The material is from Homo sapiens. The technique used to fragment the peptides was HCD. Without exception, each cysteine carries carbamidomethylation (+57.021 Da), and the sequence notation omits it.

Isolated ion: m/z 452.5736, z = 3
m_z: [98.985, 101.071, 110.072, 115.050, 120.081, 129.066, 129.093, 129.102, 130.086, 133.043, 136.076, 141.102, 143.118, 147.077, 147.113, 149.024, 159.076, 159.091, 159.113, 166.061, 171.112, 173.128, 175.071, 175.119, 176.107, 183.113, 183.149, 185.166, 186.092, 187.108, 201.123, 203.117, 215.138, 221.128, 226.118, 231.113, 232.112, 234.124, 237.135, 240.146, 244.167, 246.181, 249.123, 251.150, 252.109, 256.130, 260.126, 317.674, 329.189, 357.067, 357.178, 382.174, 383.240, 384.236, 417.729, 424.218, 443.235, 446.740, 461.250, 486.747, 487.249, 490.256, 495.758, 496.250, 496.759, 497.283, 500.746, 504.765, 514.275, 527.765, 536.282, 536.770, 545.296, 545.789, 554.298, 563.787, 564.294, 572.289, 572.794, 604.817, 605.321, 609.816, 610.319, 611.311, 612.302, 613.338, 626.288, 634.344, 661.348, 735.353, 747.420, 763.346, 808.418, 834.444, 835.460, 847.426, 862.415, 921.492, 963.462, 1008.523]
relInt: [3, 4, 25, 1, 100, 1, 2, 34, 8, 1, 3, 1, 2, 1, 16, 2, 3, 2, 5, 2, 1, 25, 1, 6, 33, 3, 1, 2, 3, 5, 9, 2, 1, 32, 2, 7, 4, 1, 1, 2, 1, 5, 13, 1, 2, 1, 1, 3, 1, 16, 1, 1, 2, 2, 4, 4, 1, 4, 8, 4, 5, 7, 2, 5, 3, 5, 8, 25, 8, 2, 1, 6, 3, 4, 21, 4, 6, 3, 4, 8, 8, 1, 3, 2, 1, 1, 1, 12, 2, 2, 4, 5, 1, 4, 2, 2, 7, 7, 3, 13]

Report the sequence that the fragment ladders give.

Converting the precursor at m/z 452.5736 (3+) to neutral mass gives 1354.699 Da.

y series, read from the C-terminus, beginning at water plus a proton (19.018):
y1 147.113: +128.095 = K
y2 246.181: +99.068 = V
y3 383.240: +137.059 = H
y4 497.283: +114.043 = N
y5 634.344: +137.061 = H
y6 747.420: +113.076 = L/I
y8 921.492: +174.072 = maybe S + S
y9 1008.523: +87.031 = S
From: last y ion; to: whole peptide (MH+); difference: 347.18 = a stretch of undetermined residues

So far the sequence reads {347.18}S{174.072}LHNHVK, with masses in place of the unread parts. L = Leu or Ile.

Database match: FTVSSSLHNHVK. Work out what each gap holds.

The gap of 347.18 is FTV, calculated 347.185.
The gap of 174.072 is SS, calculated 174.064.
The whole peptide comes to 1354.699 Da, against 1354.699 measured.

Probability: 0.99
Fragment assignments:
imm. H	110.072
imm. F	120.081
y1-H2O	129.102
y1-NH3	130.086
int SS-CO	147.077
y1	147.113
int VS-CO	159.113
int TV-CO	173.128
int SS	175.071
int TV-H2O	183.113
int VS	187.108
int TV	201.123
a2	221.128
b2-H2O	231.113
int HV	237.135
y2	246.181
b2	249.123
int LH	251.150
int HN	252.109
y5++	317.674
y3	383.240
y7++	417.729
y8++	461.250
y9-H2O++	495.758
y9-NH3++	496.250
y4	497.283
y9++	504.765
y10-H2O++	545.296
y10-NH3++	545.789
y10++	554.298
y11++	604.817
y11++ isotope	605.321
y5	634.344
y6	747.420
y8	921.492
y9	1008.523